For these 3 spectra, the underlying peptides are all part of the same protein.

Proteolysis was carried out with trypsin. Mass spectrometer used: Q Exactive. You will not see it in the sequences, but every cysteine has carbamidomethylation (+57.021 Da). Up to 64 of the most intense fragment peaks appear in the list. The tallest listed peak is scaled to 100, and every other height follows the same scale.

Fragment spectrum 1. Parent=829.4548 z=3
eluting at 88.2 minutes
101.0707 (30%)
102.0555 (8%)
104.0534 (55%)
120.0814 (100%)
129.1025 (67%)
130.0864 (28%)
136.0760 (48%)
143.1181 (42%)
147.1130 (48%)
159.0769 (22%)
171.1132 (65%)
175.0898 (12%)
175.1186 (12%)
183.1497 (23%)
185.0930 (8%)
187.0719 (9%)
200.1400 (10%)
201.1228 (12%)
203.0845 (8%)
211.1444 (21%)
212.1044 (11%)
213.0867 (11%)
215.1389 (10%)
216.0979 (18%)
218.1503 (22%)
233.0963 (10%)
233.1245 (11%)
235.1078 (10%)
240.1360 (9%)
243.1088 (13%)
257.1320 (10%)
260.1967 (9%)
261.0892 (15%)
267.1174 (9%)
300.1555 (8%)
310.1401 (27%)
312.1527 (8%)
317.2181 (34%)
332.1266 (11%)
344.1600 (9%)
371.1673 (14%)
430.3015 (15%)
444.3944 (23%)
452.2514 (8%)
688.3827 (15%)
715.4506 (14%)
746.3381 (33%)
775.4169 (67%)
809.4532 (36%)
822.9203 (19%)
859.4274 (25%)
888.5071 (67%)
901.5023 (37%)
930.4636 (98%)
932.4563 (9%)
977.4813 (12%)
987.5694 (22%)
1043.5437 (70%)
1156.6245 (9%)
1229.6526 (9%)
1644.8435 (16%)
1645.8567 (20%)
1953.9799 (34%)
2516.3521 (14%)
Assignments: 147.1130 (y1+ +K) | 260.1967 (y2+ +L) | 317.2181 (y3+ +G) | 430.3015 (y4+ +L) | 688.3827 (y6+ +EE) | 775.4169 (y7+ +S) | 888.5071 (y8+ +I) | 987.5694 (y9+ +V) | 746.3381 (b6+) | 859.4274 (b7+ +I) | 930.4636 (b8+ +A) | 1043.5437 (b9+ +I) | 1156.6245 (b10+ +L) | 129.1025 (y1-H2O+) | 130.0864 (y1-NH3+) | 240.1360 (b2-H2O+) | 216.0979 (internal-TGG) | 243.1088 (internal-GGQ) | 300.1555 (internal-DIA) | 101.0707 (imm. Q) | 102.0555 (imm. E) | 104.0534 (imm. M)
Best match: KEMLEDIAILTGGQVISEELGLK (confident)

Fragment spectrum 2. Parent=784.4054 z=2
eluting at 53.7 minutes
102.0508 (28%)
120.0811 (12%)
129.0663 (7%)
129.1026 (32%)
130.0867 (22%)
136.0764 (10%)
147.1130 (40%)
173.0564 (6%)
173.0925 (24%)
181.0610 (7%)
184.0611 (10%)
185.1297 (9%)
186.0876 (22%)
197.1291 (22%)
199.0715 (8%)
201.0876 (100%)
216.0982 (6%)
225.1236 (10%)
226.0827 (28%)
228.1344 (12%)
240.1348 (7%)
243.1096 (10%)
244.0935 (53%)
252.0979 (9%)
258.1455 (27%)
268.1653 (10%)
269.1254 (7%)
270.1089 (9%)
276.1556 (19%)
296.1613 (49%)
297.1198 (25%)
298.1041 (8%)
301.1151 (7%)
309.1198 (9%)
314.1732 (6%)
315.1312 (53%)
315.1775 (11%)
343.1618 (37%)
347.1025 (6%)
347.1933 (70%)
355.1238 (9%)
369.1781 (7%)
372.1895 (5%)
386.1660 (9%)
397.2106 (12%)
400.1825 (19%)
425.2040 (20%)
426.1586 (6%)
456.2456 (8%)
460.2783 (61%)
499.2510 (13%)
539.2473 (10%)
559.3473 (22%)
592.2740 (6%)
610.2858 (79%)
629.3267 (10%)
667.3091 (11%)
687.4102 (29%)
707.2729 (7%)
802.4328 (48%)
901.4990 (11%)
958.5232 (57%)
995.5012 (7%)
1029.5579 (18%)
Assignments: 147.1130 (y1+ +K) | 276.1556 (y2+ +E) | 347.1933 (y3+ +A) | 460.2783 (y4+ +I) | 559.3473 (y5+ +V) | 687.4102 (y7+ +GA) | 802.4328 (y8+ +D) | 901.4990 (y9+ +V) | 958.5232 (y10+ +G) | 1029.5579 (y11+ +A) | 225.1236 (b2+ +(-17.03)-QI) | 296.1613 (b3+ +A) | 425.2040 (b4+ +E) | 539.2473 (b5+ +N) | 610.2858 (b6+ +A) | 667.3091 (b7+ +G) | 129.1026 (y1-H2O+) | 130.0867 (y1-NH3+) | 258.1455 (y2-H2O+) | 592.2740 (b6-H2O+) | 197.1291 (a2+) | 268.1653 (a3+) | 397.2106 (a4+) | 129.0663 (internal-AG) | 173.0564 (internal-DG) | 173.0925 (internal-AE-CO) | 185.1297 (internal-IA) | 186.0876 (internal-NA) | 201.0876 (internal-AE) | 216.0982 (internal-EN-CO) | 226.0827 (internal-EN-H2O) | 228.1344 (internal-AGV) | 243.1096 (internal-NAG) | 244.0935 (internal-EN) | 297.1198 (internal-AEN-H2O) | 314.1732 (internal-IAE) | 315.1312 (internal-AEN) | 343.1618 (internal-AGVD) | 386.1660 (internal-AENA)
Best match: (-17.03)-QIAENAGVDGAVIAEK (confident)

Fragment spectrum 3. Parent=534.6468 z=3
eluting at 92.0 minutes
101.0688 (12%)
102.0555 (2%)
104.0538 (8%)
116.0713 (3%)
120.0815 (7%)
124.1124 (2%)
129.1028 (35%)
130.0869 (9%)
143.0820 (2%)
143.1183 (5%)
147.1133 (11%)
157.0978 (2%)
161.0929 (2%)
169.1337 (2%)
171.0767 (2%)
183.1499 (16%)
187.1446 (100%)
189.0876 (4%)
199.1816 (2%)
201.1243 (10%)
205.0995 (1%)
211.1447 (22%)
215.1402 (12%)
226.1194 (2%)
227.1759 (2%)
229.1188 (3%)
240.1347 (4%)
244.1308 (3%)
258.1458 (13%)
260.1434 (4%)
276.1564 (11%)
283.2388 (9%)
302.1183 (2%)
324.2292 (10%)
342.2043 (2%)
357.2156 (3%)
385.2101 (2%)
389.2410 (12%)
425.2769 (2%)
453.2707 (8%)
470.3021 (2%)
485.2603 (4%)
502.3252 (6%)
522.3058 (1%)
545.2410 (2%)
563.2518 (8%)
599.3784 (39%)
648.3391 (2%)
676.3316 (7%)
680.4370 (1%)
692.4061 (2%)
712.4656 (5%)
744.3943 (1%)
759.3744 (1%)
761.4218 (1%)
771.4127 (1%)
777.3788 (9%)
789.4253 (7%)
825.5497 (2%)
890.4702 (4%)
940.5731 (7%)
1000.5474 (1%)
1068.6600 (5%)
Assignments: 147.1133 (y1+ +K) | 276.1564 (y2+ +E) | 389.2410 (y3+ +L) | 502.3252 (y4+ +L) | 599.3784 (y5+ +P) | 712.4656 (y6+ +L) | 825.5497 (y7+ +L) | 940.5731 (y8+ +D) | 1068.6600 (y9+ +K) | 215.1402 (b2+ +TI) | 777.3788 (b7+) | 890.4702 (b8+ +L) | 129.1028 (y1-H2O+) | 130.0869 (y1-NH3+) | 258.1458 (y2-H2O+) | 385.2101 (b4-H2O+) | 759.3744 (b7-H2O+) | 187.1446 (a2+) | 161.0929 (internal-ST-CO) | 171.0767 (internal-ST-H2O) | 183.1499 (internal-LP-CO) | 189.0876 (internal-ST) | 199.1816 (internal-LL-CO) | 201.1243 (internal-IS) | 211.1447 (internal-LP) | 227.1759 (internal-LL) | 229.1188 (internal-DL) | 244.1308 (internal-KD) | 260.1434 (internal-MK) | 324.2292 (internal-LLP) | 342.2043 (internal-DLL) | 357.2156 (internal-KDL) | 453.2707 (internal-PLLE) | 470.3021 (internal-KDLL) | 102.0555 (imm. E) | 104.0538 (imm. M)
Best match: TISTMKDLLPLLEK (confident)

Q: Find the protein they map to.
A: Chaperonin GroEL (groEL, A0AA87TFM2, Treponema medium).

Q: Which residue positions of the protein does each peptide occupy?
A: TISTMKDLLPLLEK (225-238), KEMLEDIAILTGGQVISEELGLK (285-307), QIAENAGVDGAVIAEK (454-469).

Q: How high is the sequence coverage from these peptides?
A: 10% coverage, from 53 of 544 residues.